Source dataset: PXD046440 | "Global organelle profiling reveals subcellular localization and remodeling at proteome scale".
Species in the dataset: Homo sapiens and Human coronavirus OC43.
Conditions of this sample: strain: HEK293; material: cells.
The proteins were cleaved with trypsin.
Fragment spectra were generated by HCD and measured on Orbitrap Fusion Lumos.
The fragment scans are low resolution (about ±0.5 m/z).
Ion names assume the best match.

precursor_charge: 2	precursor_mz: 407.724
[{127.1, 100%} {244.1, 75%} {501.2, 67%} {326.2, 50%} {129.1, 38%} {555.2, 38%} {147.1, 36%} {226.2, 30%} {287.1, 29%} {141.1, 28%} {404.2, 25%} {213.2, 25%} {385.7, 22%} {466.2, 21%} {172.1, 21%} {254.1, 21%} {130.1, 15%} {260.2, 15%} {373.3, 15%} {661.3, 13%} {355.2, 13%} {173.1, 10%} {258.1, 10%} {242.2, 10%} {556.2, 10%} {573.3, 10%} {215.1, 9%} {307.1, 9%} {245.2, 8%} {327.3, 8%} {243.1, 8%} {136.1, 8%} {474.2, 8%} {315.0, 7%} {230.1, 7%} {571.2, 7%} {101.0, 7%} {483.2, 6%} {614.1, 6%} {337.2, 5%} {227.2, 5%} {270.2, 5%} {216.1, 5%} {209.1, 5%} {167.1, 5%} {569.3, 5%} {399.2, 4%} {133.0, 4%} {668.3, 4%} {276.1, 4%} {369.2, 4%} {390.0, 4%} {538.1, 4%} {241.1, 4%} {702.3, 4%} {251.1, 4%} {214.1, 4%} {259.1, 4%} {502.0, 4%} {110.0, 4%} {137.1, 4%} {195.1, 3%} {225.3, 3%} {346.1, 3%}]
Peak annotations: 129.1 -> y1-H2O, 147.1 -> y1, 226.2 -> b2-H2O or y2-H2O, 244.1 -> y2 or b2, 474.2 -> y4, 668.3 -> b6
Best candidate: SRPETPK (0.70)